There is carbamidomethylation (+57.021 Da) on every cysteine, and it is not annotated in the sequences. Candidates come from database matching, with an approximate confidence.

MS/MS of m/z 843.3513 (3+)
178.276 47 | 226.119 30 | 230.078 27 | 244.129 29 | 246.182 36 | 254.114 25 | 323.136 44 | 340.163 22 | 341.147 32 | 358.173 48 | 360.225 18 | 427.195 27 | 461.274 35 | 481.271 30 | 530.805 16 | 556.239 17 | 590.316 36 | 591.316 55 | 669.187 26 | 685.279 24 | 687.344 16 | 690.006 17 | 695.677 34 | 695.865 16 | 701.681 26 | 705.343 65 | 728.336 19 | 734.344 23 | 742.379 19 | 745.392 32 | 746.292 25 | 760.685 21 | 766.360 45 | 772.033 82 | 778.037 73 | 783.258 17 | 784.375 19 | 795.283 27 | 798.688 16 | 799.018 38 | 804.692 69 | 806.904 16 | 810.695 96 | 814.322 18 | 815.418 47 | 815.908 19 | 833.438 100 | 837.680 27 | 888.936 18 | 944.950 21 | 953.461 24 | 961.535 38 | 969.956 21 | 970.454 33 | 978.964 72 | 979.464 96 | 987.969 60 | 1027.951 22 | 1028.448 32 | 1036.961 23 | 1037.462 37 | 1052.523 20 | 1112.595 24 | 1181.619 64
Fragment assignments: y2 +VK 246.18 | y3 +N 360.23 | y4 +T 461.27 | y5 +E 590.32 | y6 +D 705.34 | y7 +K 833.44 | y8 +K 961.54 | y8(2+) 481.27 | y9(2+) +V 530.81 | b2 +ND 230.08 | b3 +K 358.17 | b6 +S[+79.9663]EE 783.26 | y13-98(2+) 695.87 | y16-98(2+) 888.94 | y17-98(2+) 953.46 | y18-98(2+) 1036.96 | b3-18 340.16 | b3-17 341.15 | b4-98 427.20 | b5-98 556.24 | b6-98 685.28 | b7-98 814.32 | p-98(3+) 810.70 | p-17(3+) 837.68 | y18-98(2+)+i 1037.46
Candidate: NDKS[+79.9663]EEEQS[+79.9663]SSSVKKDETNVK [30%]; NDKS[+79.9663]EEEQSS[+79.9663]SSVKKDETNVK [30%]; NDKS[+79.9663]EEEQSSS[+79.9663]SVKKDETNVK [25%]; NDKS[+79.9663]EEEQSSSS[+79.9663]VKKDETNVK [15%]

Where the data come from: Organisms in this study: Saccharomyces cerevisiae and Homo sapiens. Sample details: extract: phosphopeptides (Fe(III)-IMAC enrichment). Source instrument: Orbitrap Fusion Lumos.